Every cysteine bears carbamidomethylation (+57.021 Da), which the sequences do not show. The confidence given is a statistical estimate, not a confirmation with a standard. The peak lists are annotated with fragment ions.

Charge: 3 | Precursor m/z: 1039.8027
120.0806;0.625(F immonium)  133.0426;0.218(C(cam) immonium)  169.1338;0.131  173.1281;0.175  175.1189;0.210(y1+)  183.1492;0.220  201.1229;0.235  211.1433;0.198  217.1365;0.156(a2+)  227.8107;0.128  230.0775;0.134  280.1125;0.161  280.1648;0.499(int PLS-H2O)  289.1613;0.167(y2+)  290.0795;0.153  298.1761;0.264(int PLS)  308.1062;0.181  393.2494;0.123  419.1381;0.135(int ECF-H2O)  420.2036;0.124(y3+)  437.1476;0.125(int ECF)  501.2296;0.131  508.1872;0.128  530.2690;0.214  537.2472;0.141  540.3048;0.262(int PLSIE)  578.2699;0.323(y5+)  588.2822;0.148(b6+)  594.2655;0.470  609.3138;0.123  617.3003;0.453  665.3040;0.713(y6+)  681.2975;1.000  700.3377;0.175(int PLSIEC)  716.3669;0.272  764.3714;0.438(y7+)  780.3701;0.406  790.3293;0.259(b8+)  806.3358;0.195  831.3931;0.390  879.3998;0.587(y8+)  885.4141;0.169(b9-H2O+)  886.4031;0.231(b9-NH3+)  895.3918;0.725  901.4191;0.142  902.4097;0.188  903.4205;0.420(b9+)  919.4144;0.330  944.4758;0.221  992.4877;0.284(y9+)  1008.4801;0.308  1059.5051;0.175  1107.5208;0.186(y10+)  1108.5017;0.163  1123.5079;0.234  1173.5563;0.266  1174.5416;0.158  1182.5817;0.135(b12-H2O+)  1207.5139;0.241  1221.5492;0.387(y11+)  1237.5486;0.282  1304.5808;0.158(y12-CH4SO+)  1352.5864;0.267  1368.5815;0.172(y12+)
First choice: LMSANASDLPLSIECFM[+15.9949]NDIDVSGTMNR (likely, 75%); or LMSANASDLPLSIECFMNDIDVSGTM[+15.9949]NR (long shot, 25%)
Too few site-determining ions to place the modification firmly.
Protein: Heat shock 70 kDa protein 4 (Hspa4, Q61316); Organism: Mus musculus; Precursor neutral mass: 3116.386 Da

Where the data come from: Sample organism: Mus musculus. The digest was prepared with trypsin. Instrument: Orbitrap Exploris 480 (fragmentation by HCD).